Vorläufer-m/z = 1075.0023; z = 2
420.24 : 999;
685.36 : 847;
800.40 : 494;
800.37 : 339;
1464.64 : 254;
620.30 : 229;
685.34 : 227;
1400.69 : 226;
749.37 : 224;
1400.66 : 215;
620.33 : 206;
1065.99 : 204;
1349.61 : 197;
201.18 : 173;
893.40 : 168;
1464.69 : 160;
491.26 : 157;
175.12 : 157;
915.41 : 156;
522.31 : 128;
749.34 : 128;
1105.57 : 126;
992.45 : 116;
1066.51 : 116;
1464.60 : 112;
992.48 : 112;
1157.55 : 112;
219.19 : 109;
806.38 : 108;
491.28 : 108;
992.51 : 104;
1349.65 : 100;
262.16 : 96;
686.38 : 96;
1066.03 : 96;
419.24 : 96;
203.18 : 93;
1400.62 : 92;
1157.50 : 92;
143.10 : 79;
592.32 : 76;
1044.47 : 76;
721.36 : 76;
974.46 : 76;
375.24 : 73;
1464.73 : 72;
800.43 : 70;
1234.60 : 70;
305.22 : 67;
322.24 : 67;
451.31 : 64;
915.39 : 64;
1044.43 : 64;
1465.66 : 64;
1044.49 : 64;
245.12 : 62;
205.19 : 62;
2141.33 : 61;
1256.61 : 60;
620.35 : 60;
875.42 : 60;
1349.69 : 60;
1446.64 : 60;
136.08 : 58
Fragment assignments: 175.12 [y1 +R], 262.16 [y2 +S], 375.24 [y3 +L], 522.31 [y4 +F], 685.36 [y5 +Y], 800.40 [y6 +D], 915.41 [y7 +D], 1044.47 [y8 +E], 1157.55 [y9 +L], 1256.61 [y10 +V], 1400.66 [y12 +GS], 420.24 [b1 +[iTRAQ8plex]-D], 491.28 [b2 +A], 620.33 [b3 +E], 749.37 [b4 +E], 806.38 [b5 +G], 992.48 [b7 +SV], 1105.57 [b8 +L], 1234.60 [b9 +E], 1349.65 [b10 +D], 1464.69 [b11 +D], 245.12 [y2-NH3], 620.30 [y10-NH3²⁺], 875.42 [b6-H2O], 974.46 [b7-H2O], 1446.64 [b11-H2O], 592.32 [a3], 721.36 [a4], 1065.99 [precursor-H2O²⁺], 1066.51 [precursor-NH3²⁺]
Candidate peptides:
* [iTRAQ8plex]-DAEEGSVLEDDYFLSR (99%)
Modified residues: an iTRAQ 8-plex tag on the N-terminus
Calculated mass: 2148.0166 Da
Precursor mass error: -12.3 ppm
Explained intensity: 59%
Bond coverage: 15 of 15
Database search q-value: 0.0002
Precursor neutral mass: 2147.990 Da

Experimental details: Sampled organism(s): Arachis hypogaea. Recorded for this sample: run type: fraction series; material: shell; extract: high-pH reversed-phase peptide fraction; itraq channels: mixed treatment conditions. The protein sample was treated with trypsin for digestion. Instrument used: TripleTOF 5600.